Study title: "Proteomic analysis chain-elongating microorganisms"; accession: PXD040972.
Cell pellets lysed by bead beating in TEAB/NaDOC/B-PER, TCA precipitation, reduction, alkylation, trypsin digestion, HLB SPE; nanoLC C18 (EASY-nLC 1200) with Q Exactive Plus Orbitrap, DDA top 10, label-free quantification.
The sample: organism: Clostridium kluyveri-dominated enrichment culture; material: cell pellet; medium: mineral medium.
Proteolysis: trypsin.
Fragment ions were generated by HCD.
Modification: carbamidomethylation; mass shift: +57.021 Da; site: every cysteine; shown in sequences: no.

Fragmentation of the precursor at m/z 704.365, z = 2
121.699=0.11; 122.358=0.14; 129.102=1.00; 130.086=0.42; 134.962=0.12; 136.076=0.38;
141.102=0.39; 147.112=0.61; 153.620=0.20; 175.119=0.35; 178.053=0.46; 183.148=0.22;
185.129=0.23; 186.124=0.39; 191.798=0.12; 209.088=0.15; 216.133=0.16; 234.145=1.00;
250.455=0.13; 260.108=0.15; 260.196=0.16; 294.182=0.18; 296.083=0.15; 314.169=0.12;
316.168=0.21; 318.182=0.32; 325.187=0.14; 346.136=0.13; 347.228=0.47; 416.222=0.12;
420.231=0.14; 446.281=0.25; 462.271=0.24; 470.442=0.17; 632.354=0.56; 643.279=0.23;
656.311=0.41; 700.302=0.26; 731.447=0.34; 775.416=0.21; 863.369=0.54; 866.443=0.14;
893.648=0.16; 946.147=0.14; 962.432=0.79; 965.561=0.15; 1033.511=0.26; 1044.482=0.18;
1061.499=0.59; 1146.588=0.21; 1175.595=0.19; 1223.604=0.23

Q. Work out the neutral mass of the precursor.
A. The neutral mass is 1406.715 Da, from (m/z − 1.00728) × 2.

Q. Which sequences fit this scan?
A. RQNEDGYVVLSK
Certainty: very high

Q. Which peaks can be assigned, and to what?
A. 129.102 (y1-H2O), 130.086 (y1-NH3), 136.076 (Imm-Y), 147.112 (y1), 216.133 (y2-H2O), 234.145 (y2), 347.228 (y3), 643.279 (b5), 700.302 (b6), 863.369 (b7), 962.432 (b8), 1033.511 (a9), 1044.482 (b9-NH3), 1061.499 (b9)

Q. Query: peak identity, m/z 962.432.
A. m/z 962.432 is b8: the first 8 residues (RQNEDGYV), charge 1+.